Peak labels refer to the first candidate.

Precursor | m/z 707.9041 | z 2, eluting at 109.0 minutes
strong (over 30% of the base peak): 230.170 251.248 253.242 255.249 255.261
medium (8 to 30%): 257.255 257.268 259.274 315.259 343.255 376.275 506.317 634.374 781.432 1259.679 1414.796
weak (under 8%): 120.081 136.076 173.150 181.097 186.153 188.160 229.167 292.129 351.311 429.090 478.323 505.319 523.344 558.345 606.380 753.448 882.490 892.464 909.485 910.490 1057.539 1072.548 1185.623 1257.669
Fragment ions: y1+ = 376.275; y2+ = 505.319; y5+ = 909.485; y6+ = 1072.548; b1+ = 343.255; b2+ = 506.317; b3+ = 634.374; b4+ = 781.432; b5+ = 910.490; b5-H2O+ = 892.464; a1+ = 315.259; a2+ = 478.323; a3+ = 606.380; a4+ = 753.448; a5+ = 882.490; prec+ = 1414.796; imm F = 120.081; imm Y = 136.076; tag ion = 230.170
Leading candidate: [+229.1629]-LYQFEEK[+229.1629]
Confidence: high, 99%
Modified residues: a TMT 6/10/11-plex tag on the N-terminus and a TMT 6/10/11-plex tag on K7
Theoretical neutral mass: 1413.7910 Da
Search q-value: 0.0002

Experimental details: Origin (species): Cyprinodon variegatus. Sample details: run type: fraction series; material: liver; sex: male; TMT mix: 5 ethinyl estradiol 100 ng/L pools and 5 solvent control (DMSO) pools; time: 7 days exposure. Digestion was done with trypsin. Spectra were acquired on LTQ Orbitrap Elite.